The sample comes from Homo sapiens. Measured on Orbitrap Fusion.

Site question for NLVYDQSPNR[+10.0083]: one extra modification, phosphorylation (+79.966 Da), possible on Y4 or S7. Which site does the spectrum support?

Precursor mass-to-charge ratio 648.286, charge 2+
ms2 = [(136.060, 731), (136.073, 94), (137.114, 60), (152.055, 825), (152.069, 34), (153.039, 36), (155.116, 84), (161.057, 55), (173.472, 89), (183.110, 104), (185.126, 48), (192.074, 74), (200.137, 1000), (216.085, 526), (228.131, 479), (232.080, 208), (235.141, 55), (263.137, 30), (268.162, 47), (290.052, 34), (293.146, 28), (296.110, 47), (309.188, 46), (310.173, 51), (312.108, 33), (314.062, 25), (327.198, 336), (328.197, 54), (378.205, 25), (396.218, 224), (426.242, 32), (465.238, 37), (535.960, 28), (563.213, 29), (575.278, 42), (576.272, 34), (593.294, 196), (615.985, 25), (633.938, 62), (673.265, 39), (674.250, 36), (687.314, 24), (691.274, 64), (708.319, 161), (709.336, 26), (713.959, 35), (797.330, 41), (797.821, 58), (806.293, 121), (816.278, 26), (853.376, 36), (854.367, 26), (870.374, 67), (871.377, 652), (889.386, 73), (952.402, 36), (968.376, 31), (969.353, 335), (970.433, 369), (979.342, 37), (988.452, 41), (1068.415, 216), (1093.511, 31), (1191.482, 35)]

Take y_4 at 563.213, y_5 at 691.274 and y_6 at 806.293: this evidence fits S7 and not Y4. The position is S7, as in NLVYDQS[+79.9663]PNR[+10.0083].

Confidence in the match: very strong
Peak identities:
- a_2, 200.14
- y_7-H3PO4, 871.38
- b_2, 228.13
- y_8-H3PO4, 970.43
- b_3, 327.20
- y_7, 969.35
- y_3, 396.22
- y_8, 1068.42
- y_5-H3PO4, 593.29
- y_6-H3PO4, 708.32
- y_6, 806.29
- immonium Y, 136.07
- y_5, 691.27
- internal VY-CO, 235.14
- b_3 M+1, 328.20
- b_3-NH3, 310.17
- y_1, 185.13
- b_3-H2O, 309.19
- y_5-H2O, 673.27
- y_4-H3PO4, 465.24
- y_5-NH3, 674.25
- internal VY, 263.14
- y_4, 563.21
- y_3-H2O, 378.21